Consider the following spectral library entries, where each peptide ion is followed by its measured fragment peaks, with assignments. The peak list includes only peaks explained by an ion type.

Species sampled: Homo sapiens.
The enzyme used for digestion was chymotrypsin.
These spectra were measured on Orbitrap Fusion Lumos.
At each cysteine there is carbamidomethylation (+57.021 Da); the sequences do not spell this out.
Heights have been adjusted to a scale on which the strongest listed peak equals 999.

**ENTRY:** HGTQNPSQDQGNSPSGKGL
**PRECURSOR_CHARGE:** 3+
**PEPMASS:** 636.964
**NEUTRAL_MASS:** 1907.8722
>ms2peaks
(538.236 999) "b5"
(558.324 523) "y6"
(816.420 277) "y9"
(370.209 194) "int PSGK"
(645.357 191) "y7"
(424.193 191) "b4"
(722.321 175) "b7"
(1059.506 166) "y11"
(279.666 163) "y6 2+"
(374.240 148) "y4"
(850.377 141) "b8"
(965.404 137) "b9"
(352.659 125) "b7-H2O 2+"
(704.310 123) "b7-H2O"
(428.177 121) "int PSQD"
(186.123 107) "int GK"
(244.092 107) "int QD"
(686.329 99) "y14 2+"
(461.272 92) "y5"
(521.209 91) "b5-NH3"
(927.455 89) "y10-NH3"
(101.071 88) "imm Q"
(676.283 83) "b13 2+"
(759.400 81) "y8"
(189.123 80) "y2"
(575.747 79) "b11 2+"
(195.088 78) "b2"
(269.621 77) "b5 2+"
(1187.563 75) "y12"
(110.071 74) "imm H"
(1093.462 67) "b10"
(185.092 67) "int PS"
(317.218 67) "y3"
(361.664 67) "b7 2+"
(1170.537 66) "y12-NH3"
(157.097 59) "int PS-CO"
(520.224 58) "b5-H2O"
(944.477 57) "y10"
(295.140 57) "int PSQ-H2O"
(1042.483 55) "y11-NH3"
(167.081 51) "int PS-H2O"
(677.816 51) "y14-NH3 2+"
(313.151 50) "int PSQ"
(296.135 50) "b3"
(318.148 49) "b6 2+"
(799.394 49) "y9-NH3"
(1150.484 48) "b11"
(1351.558 48) "b13"
(483.208 47) "b9 2+"
(132.102 47) "y1"
(667.773 45) "b13-NH3 2+"
(510.243 43) "a5"
(556.234 42) "int PSQDQ"
(416.689 41) "b8-H2O 2+"
(202.082 41) "int NS"
(889.394 40) "b18 2+"
(314.177 40) "y7-H2O 2+"
$$$$
Reliability: 99%

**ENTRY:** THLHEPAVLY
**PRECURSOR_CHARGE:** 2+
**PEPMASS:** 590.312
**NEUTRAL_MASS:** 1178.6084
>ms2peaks
(885.456 999) "b8"
(393.698 745) "b7 2+"
(618.298 613) "b5"
(443.232 551) "b8 2+"
(786.387 499) "b7"
(295.165 498) "y2"
(182.081 483) "y1"
(136.076 220) "imm Y"
(998.540 179) "b9"
(358.179 144) "b6 2+"
(857.460 143) "a8"
(499.773 125) "b9 2+"
(489.256 114) "b4"
(239.113 84) "b2"
(380.194 81) "int LHE"
(352.197 67) "b3"
(867.448 66) "b8-H2O"
(213.159 61) "int VL"
(268.165 54) "int PAV"
(185.165 51) "int VL-CO"
(110.071 46) "imm H"
(267.109 42) "int HE"
(169.097 40) "int PA"
(461.265 34) "a4"
(758.393 33) "a7"
(562.326 30) "y5"
(517.247 27) "int HLHE"
(600.282 26) "b5-H2O"
(384.694 23) "b7-H2O 2+"
(309.653 22) "b5 2+"
(251.150 20) "int HL"
(381.249 20) "int PAVL"
(435.200 20) "int HEPA"
(715.356 18) "b6"
(434.229 17) "b8-H2O 2+"
$$$$
Reliability: 99%

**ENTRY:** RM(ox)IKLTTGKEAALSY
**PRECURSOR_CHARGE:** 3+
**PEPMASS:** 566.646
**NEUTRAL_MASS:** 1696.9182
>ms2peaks
(182.081 999) "y1"
(269.113 925) "y2"
(715.413 607) "b13 2+"
(658.869 401) "b12 2+"
(136.076 368) "imm Y"
(758.925 266) "b14 2+"
(623.353 141) "b11 2+"
(545.318 130) "b4"
(560.640 97) "parent-H2O 3+"
(417.227 94) "b3"
(749.916 84) "b14-H2O 2+"
(523.307 82) "b9 2+"
(201.122 78) "int LS"
(658.401 74) "b5"
(649.856 69) "b12-H2O 2+"
(251.102 67) "y2-H2O"
(706.400 65) "b13-H2O 2+"
(459.262 65) "b8 2+"
(587.835 63) "b10 2+"
(481.322 59) "b4-CH4SO"
(157.132 54) "int AL-CO"
(329.706 53) "b5 2+"
(380.226 53) "b6 2+"
(578.828 50) "b10-H2O 2+"
(185.127 44) "int AL"
$$$$
Reliability: 99%